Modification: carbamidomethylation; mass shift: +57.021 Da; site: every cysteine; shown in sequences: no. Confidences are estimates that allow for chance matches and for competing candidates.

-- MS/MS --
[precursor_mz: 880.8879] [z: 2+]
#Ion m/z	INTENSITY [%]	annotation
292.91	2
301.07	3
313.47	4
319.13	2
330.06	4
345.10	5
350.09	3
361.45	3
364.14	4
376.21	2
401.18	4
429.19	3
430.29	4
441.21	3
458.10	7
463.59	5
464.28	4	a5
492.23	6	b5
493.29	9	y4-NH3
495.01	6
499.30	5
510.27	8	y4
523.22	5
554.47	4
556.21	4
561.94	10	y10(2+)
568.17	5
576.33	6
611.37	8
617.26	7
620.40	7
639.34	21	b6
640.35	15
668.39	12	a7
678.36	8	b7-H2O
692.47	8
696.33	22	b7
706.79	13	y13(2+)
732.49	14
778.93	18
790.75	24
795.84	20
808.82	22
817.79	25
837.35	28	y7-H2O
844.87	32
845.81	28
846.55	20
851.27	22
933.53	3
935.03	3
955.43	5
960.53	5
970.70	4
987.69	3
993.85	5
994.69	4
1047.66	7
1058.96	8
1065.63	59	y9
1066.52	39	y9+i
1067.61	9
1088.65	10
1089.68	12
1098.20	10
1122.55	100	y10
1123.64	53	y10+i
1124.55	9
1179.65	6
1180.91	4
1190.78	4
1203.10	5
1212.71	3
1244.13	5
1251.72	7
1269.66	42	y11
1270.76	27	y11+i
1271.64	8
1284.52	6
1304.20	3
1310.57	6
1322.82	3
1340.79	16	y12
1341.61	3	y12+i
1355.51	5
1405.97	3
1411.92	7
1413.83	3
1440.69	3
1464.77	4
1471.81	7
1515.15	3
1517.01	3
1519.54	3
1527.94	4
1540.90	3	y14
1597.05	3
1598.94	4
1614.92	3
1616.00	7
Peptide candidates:
* GYEAAFGPIDETM[+15.9949]ESK | 0.99
PTMs: oxidation on M13
Bonds covered: 7 of 15
Residues the ladder does not order: G1-Y2, P8-T12, M13-K16

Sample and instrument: In terms of species, the sample is from Populus tremula x Populus alba. Conditions of this sample: strain: INRA 717-1B4; material: leaf; extract: chitin bead affinity pull-down, SDS-PAGE gel slice in-gel tryptic digest. Proteins were digested with trypsin. Spectrometer: LTQ Orbitrap Velos. Fragment tolerance: 0.5 m/z.